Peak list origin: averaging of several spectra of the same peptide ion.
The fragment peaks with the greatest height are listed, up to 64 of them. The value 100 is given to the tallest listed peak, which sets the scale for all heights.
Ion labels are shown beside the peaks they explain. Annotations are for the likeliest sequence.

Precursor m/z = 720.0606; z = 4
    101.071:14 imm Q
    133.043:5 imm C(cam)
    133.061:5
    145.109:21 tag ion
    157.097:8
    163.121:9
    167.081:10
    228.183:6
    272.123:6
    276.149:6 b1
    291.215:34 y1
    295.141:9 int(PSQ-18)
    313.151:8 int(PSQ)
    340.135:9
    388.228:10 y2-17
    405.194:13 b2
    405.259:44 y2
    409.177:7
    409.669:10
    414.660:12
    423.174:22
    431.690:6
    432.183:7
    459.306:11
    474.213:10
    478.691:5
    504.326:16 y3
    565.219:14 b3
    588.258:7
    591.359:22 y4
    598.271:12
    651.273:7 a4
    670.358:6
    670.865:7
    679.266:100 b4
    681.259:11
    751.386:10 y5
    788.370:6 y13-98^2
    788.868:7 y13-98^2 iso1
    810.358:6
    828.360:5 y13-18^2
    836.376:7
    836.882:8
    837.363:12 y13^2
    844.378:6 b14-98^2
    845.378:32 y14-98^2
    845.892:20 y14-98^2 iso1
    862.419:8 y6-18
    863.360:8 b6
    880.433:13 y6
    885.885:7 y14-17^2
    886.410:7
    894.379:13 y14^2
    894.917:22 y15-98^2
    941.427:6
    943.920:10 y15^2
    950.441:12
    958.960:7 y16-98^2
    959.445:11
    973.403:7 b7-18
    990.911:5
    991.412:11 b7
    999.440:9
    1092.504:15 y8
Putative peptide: (itraq4)-MEC(cam)NPSQVNGSRNS(ph)PDEC(cam)SVNK(itraq4)
Estimated probability: 80%
Other contenders: (itraq4)-MEC(cam)NPSQVNGS(ph)RNSPDEC(cam)SVNK(itraq4), probability 15%
Positional isomers that this scan does not fully resolve.
Taxon: Mus musculus

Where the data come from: Organism of origin: Mus musculus. Which fragmentation method? HCD.